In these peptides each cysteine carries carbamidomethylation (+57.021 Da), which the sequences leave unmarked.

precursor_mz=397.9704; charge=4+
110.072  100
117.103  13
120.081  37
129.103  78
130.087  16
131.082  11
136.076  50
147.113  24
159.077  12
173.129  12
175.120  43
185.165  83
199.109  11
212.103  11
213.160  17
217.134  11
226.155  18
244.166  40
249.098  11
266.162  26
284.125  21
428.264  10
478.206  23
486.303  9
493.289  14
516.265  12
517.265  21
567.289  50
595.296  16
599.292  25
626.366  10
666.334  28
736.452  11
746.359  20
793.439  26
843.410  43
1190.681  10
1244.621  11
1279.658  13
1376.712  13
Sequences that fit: {"LVPNEHYAGVHKPK": "strong, 90%"}
Error: +0.2 ppm; Bond coverage: 5 of 13; Protein: Oligopeptide-binding protein OppA (oppA2, A0ABY3YZP0); Location: 225-238; Protein's organism: Streptomyces rimosus; Order not fixed by the main ion series: L1-V2, N4-Y7, A8-K12
Peak annotations: y1 147.113; y2 244.166; y7 736.452; y11 1279.658; y12 1376.712; b2 213.160; y1-H2O 129.103; y1-NH3 130.087; y2-H2O 226.155; a2 185.165; PNEH internal 478.206; imm(H) 110.072; imm(Y) 136.076

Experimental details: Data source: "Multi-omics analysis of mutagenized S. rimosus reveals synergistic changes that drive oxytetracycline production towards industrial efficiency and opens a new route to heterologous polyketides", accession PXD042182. The sample is from Streptomyces rimosus subsp. rimosus. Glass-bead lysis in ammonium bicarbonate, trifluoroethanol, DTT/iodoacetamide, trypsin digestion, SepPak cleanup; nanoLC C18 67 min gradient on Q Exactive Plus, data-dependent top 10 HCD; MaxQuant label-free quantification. The peptides come from proteins digested with trypsin. These are deconvoluted peaks, so an ion of higher charge, the precursor included, can appear at its 1+ m/z.